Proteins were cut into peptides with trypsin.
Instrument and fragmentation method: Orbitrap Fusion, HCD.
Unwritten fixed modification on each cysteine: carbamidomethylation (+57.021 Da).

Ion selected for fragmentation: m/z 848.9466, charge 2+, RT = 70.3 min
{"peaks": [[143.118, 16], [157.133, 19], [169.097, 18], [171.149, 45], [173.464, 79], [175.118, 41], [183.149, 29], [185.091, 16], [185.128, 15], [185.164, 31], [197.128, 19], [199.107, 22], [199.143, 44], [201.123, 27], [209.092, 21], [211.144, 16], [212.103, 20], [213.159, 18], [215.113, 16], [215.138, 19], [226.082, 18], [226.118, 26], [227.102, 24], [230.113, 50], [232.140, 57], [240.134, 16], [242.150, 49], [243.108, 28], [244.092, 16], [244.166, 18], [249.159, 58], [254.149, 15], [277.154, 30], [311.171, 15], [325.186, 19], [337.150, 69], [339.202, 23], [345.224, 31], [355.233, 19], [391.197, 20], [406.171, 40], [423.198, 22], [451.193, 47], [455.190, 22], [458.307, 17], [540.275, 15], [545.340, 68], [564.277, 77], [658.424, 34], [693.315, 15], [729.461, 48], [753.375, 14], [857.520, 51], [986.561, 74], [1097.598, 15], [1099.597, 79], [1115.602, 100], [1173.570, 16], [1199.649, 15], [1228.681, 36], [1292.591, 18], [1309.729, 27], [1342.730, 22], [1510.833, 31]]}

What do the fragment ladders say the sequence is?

The precursor, m/z 848.9466 with charge state 2+, has neutral mass 1695.879 Da.

With water plus a proton (19.018) as the starting point, the y ladder from the C-terminus reads:
y1 175.118: +156.100 = R
y2 232.140: +57.022 = G
y3 345.224: +113.084 = L/I
y4 458.307: +113.083 = L/I
y5 545.340: +87.033 = S
y6 658.424: +113.084 = L/I
y7 729.461: +71.037 = A
y8 857.520: +128.059 = Q
y9 986.561: +129.041 = E
y10 1115.602: +129.041 = E
y11 1228.681: +113.079 = L/I
y12 1342.730: +114.049 = N
Last y ion to MH+: 354.16 = a gap that this step does not resolve

These steps get as far as <354.16>NLEEQALSLLGR, leaving the gaps open. Mass does not tell L from I, so L stands for either.

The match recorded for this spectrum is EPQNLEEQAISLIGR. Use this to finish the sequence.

354.16 Da is EPQ, whose residues add up to 354.154.
Whole peptide: calculated 1695.879 Da, measured 1695.879.

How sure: confident, 99%
Fragment ions:
* 157.133 = internal AI-CO
* 175.118 = y1+
* 185.128 = internal AI
* 199.107 = a2+
* 201.123 = internal IS
* 209.092 = b2-H2O+
* 215.113 = y2-NH3+
* 226.118 = internal PQ
* 227.102 = b2+
* 232.140 = y2+
* 243.108 = internal QN
* 337.150 = b3-H2O+
* 345.224 = y3+
* 451.193 = b4-H2O+
* 458.307 = y4+
* 545.340 = y5+
* 564.277 = b5-H2O+
* 658.424 = y6+
* 693.315 = b6-H2O+
* 729.461 = y7+
* 857.520 = y8+
* 986.561 = y9+
* 1097.598 = y10-H2O+
* 1115.602 = y10+
* 1228.681 = y11+
* 1342.730 = y12+